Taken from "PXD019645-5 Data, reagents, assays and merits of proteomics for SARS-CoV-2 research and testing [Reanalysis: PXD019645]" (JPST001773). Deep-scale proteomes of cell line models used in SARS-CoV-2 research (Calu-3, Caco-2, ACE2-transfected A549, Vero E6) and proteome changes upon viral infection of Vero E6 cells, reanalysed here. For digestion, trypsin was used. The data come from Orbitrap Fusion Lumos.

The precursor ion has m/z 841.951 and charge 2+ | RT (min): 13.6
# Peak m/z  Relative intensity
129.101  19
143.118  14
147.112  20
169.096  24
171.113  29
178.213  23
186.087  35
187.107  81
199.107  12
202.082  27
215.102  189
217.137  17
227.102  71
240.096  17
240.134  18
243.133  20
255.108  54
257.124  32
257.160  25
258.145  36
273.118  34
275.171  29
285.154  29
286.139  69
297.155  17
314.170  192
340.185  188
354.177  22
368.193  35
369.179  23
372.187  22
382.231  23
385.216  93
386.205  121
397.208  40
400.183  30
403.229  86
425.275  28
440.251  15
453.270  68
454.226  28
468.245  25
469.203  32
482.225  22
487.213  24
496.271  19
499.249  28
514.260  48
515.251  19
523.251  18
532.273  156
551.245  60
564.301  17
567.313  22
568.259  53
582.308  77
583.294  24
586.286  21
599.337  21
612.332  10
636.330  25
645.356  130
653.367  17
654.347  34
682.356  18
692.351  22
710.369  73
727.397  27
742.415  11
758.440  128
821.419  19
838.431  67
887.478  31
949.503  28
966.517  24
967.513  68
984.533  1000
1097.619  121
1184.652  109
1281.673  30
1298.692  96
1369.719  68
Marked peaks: {"y1-H2O": 129.101, "internal-VA-CO": 143.118, "y1": 147.112, "internal-VA": 171.113, "internal-AN": 186.087, "a2": 187.107, "internal-PE-CO": 199.107, "internal-NS": 202.082, "b2": 215.102, "internal-PE": 227.102, "internal-EL": 243.133, "internal-ANS-H2O": 255.108, "internal-QQ": 257.124, "y2-H2O": 257.160, "y2-NH3": 258.145, "internal-ANS": 273.118, "y2": 275.171, "internal-VAN": 285.154, "internal-DVA": 286.139, "b3": 314.170, "internal-LPE": 340.185, "internal-VANS": 372.187, "y3-H2O": 385.216, "y3-NH3": 386.205, "internal-DVAN": 400.183, "y3": 403.229, "internal-LPEL": 453.270, "b5-NH3": 482.225, "b5": 499.249, "y4-H2O": 514.260, "y4-NH3": 515.251, "y4": 532.273, "b6": 586.286, "y5": 645.356, "internal-PELLEQ": 710.369, "y6": 758.440, "y7": 887.478, "y8-H2O": 966.517, "y8-NH3": 967.513, "y8": 984.533, "y9": 1097.619, "y10": 1184.652, "y11-NH3": 1281.673, "y11": 1298.692, "y12": 1369.719}
Putative peptide: VDVANSLPELLEQQK
Confidence: confident
Modified residues: none; Intensity explained: 79%; Bonds covered: 13 of 14; Stretches of unproven order: V1-D2